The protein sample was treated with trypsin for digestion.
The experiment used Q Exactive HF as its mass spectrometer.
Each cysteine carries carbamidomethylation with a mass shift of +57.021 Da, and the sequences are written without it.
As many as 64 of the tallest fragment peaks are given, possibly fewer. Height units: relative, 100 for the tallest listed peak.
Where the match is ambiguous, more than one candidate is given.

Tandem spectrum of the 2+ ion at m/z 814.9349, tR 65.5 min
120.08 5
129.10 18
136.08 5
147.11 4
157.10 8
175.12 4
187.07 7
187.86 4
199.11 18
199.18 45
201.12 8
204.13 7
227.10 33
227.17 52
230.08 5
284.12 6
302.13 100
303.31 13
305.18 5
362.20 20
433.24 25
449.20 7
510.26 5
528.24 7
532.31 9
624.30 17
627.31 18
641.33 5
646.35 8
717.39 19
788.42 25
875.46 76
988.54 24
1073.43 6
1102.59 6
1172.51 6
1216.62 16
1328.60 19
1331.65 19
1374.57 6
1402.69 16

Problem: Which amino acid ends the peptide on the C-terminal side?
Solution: K = lysine.

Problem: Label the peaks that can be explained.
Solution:
147.11  y1 +K
204.13  y2 +G
305.18  y3 +T
362.20  y4 +G
433.24  y5 +A
532.31  y6 +V
646.35  y7 +N
717.39  y8 +A
788.42  y9 +A
875.46  y10 +S
988.54  y11 +L
1102.59  y12 +N
1216.62  y13 +N
1331.65  y14 +D
1402.69  y15 +A
227.17  b2 +IL
641.33  b6
129.10  y1-H2O
510.26  b5-NH3
624.30  b6-NH3
199.18  a2
187.07  int(AD)
201.12  int(LS)
230.08  int(DN)

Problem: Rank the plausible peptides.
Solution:
1. ILADNNLSAANVAGTGK | 0.99

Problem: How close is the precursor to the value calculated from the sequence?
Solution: By calculation the m/z is 814.9338, which means an error of +1.4 ppm.

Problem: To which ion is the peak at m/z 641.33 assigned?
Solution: m/z 641.33, ion b6, the first 6 residues (ILADNN), charge 1+.